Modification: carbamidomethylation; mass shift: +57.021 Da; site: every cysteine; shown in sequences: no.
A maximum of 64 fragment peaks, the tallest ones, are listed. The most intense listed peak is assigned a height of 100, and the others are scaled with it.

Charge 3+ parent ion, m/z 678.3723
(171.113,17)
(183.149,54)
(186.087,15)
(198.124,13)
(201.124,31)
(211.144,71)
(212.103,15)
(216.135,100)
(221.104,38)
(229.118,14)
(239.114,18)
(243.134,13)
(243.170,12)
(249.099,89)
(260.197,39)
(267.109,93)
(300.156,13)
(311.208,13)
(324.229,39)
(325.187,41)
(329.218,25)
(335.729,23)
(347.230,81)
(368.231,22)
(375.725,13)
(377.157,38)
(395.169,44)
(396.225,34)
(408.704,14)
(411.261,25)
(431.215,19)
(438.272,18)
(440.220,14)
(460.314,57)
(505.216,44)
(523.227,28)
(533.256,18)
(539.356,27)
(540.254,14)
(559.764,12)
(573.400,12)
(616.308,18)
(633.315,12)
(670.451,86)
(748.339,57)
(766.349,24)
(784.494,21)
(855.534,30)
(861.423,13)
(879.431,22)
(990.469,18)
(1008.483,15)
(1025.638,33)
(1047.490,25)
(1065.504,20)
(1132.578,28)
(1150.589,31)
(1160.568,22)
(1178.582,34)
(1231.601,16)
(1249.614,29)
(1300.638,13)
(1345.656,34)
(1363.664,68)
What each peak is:
260.20 → y2
347.23 → y3
460.31 → y4
573.40 → y5
670.45 → y6
335.73 → y6(2+)
784.49 → y7
855.53 → y8
1025.64 → y10
267.11 → b2
395.17 → b3
523.23 → b4
766.35 → b6
879.43 → b7
440.22 → b7(2+)
1008.48 → b8
1065.50 → b9
533.26 → b9(2+)
1178.58 → b10
1249.61 → b11
1363.66 → b12
243.17 → y2-NH3
329.22 → y3-H2O
249.10 → b2-H2O
377.16 → b3-H2O
505.22 → b4-H2O
633.32 → b5-H2O
748.34 → b6-H2O
861.42 → b7-H2O
431.22 → b7-H2O(2+)
990.47 → b8-H2O
1047.49 → b9-H2O
1160.57 → b10-H2O
1231.60 → b11-H2O
616.31 → b11-H2O(2+)
1345.66 → b12-H2O
239.11 → a2
1150.59 → a10
171.11 → internal-GL
183.15 → internal-PI-CO
186.09 → internal-AN
198.12 → internal-SK-H2O
201.12 → internal-IS
211.14 → internal-PI
212.10 → internal-NP
216.14 → internal-SK
229.12 → internal-DL
243.13 → internal-LE
300.16 → internal-LEG
324.23 → internal-PII
325.19 → internal-NPI
396.23 → internal-LANP
411.26 → internal-PIIS
438.27 → internal-NPII
539.36 → internal-PIISK
Call: EHQQKDLEGLANPIISKL [99%]
Mods: none
Chemical formula: C89H149N25O29
Calculated mass: 2032.0953 Da
Share of listed intensity explained: 92%
Bond coverage: 14 of 17
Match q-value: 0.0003
Order not fixed by the main ion series: E1-H2, K5-D6, K17-L18

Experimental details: The sample is from Caenorhabditis elegans. Recorded for this sample: strain: syp-4::ha(ie29); gfp::cosa-1(meIs8); genotype: HA-tagged SYP-4, GFP-tagged COSA-1; material: meiotic nuclei from germline; time: young adult (48 hours after L1); medium: peptone-enriched nematode growth medium with E. coli OP50; treatment: bait: anti-HA antibody (SYP-4::HA); extract: anti-HA immunoprecipitation, in-gel digestion. The digesting enzyme was chymotrypsin.